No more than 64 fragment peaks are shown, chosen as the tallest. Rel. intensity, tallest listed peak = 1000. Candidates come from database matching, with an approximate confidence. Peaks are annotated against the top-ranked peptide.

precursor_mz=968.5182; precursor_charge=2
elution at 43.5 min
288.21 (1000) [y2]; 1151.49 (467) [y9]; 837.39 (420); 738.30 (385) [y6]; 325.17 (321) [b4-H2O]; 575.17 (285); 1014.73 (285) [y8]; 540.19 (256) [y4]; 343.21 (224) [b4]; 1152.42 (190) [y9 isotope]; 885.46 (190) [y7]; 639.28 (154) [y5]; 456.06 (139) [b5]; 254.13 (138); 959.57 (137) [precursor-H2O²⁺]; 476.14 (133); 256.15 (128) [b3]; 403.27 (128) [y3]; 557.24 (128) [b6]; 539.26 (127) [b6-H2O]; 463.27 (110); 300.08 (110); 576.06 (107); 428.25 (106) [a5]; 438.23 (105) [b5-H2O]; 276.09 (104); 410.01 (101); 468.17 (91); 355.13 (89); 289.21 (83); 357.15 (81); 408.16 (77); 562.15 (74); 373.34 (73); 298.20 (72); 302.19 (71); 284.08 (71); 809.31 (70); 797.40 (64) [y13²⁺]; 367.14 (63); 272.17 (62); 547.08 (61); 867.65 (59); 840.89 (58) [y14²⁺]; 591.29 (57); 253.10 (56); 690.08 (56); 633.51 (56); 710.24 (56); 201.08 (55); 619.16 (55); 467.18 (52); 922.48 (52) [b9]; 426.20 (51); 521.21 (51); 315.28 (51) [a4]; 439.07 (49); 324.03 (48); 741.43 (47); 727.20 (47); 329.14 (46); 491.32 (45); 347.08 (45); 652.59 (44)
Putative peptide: AIASITLDHEFVVHDIR
Match confidence: 0.99
Formula: C87H138N24O26; Calculated mass: 1935.0214 Da; Error: +0.2 ppm; Backbone bonds with an ion: 12 of 16; From protein: Putative septation protein SpoVG (spoVG, P28015); Protein positions: 19-35; Species: Bacillus subtilis

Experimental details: Taxon: Bacillus subtilis subsp. subtilis NCIB 3610 = ATCC 6051 = DSM 10. Sample details: strain: NCIB 3610; material: pellicle biofilm cells; time: 28 h. The sample was digested using trypsin. Acquired with HCD fragmentation. Fragment masses are of low resolution, good to about 0.5 m/z.